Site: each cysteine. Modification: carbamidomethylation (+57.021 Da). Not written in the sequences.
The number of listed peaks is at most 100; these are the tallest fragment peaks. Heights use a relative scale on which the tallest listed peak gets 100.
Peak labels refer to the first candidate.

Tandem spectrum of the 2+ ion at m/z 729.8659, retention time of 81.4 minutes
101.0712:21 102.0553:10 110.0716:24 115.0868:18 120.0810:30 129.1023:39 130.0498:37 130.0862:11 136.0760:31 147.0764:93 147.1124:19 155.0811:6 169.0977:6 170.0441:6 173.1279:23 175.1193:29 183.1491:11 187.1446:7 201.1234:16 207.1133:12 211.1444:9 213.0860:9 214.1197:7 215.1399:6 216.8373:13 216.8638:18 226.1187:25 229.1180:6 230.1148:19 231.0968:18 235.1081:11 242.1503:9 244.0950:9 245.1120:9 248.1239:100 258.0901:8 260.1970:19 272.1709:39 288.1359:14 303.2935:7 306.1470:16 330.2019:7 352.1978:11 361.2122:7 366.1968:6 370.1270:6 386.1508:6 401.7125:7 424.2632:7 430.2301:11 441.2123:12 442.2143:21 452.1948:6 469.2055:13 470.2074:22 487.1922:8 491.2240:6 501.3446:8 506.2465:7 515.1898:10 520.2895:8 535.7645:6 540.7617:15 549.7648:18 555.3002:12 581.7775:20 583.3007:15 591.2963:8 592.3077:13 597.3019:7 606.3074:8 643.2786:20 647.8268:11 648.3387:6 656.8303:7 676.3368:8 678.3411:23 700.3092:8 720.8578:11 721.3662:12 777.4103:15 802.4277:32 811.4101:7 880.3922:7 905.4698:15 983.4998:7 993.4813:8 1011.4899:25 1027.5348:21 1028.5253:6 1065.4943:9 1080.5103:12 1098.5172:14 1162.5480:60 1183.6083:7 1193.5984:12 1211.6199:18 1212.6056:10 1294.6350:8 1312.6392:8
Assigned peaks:
147.0764,y1 +Q
248.1239,y2 +T
361.2122,y3 +L
515.1898,b4
643.2786,b5 +K
700.3092,b6 +G
1011.4899,b9 +PTI
506.2465,b9++
1098.5172,b10 +S
549.7648,b10++
1211.6199,b11 +L
606.3074,b11++
1312.6392,b12 +T
656.8303,b12++
130.0498,y1-NH3
230.1148,y2-H2O
231.0968,y2-NH3
430.2301,y4-H2O
880.3922,b8-H2O
993.4813,b9-H2O
1080.5103,b10-H2O
540.7617,b10-H2O++
1193.5984,b11-H2O
597.3019,b11-H2O++
1294.6350,b12-H2O
647.8268,b12-H2O++
235.1081,a2
487.1922,a4
983.4998,a9
1183.6083,a11
720.8578,precursor-H2O++
101.0712,imm. Q
110.0716,imm. H
120.0810,imm. F
721.3662,precursor-H2O++ iso1
Possible sequences:
- FDDHKGPTISLTQ	99%
Mods: none | Molecular formula: C64H99N17O22 | Monoisotopic mass: 1457.7151 Da | Precursor mass error: +1.5 ppm | Backbone bonds with an ion: 7 of 12 | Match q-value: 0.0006 | Protein match: V-type proton ATPase subunit S1 (ATP6AP1, Q15904) | Residues: 456-468 | Protein's organism: Homo sapiens | Precursor neutral mass: 1457.717 Da

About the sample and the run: The sample derives from Homo sapiens. Non-targeted proteomics of post-mortem brain tissue from Parkinson's disease patients with a GBA1 mutation, idiopathic Parkinson's disease patients and matched controls. The study asks how protein levels and pathways differ between these groups across five brain regions. Sample details: material: brain tissue; clinical group: idiopathic Parkinson's disease. The sample was digested using trypsin. Precursors were fragmented using HCD; instrument: Q Exactive HF.